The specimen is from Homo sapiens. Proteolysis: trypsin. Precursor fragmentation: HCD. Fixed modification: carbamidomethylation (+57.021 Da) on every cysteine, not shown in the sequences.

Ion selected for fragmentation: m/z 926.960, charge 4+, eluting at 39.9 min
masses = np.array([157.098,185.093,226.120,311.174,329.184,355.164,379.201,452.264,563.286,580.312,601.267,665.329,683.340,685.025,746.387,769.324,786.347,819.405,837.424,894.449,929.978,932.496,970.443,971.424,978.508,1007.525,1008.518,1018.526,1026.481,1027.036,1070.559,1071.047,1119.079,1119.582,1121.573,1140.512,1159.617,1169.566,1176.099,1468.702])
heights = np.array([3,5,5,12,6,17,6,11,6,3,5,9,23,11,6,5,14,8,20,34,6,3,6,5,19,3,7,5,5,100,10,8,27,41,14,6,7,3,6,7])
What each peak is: y4+ (452.264); y8+ (837.424); y9+ +G (894.449); y10+ +L (1007.525); y11+ +N (1121.573); y18++ (929.978); y19++ +P (978.508); y20++ +P (1027.036); y20+++ (685.025); y21++ +S (1070.559); y22++ +P (1119.079); y22+++ (746.387); y23++ +N (1176.099); b3+ +ISQ (329.184); b6+ +PQE (683.340); b10+ (1169.566); y20-NH3++ (1018.526); b3-H2O+ (311.174); b6-H2O+ (665.329); internal PS-CO (157.098); internal PS (185.093); internal QP (226.120); internal PQE (355.164); internal PSPP (379.201); internal PSPPPS (563.286); internal PELM[Oxidation]N (601.267); y22++ M+1 (1119.582)
Top hit: ISQPQEPELM[Oxidation]NANPSPPPSPSQQINLGPSSNPHAK (90%)
Elemental formula: C158H250N46O55S; Calculated monoisotopic mass: 3703.7900 Da; Backbone bonds with an ion: 14 of 34; Neutral mass: 3703.811 Da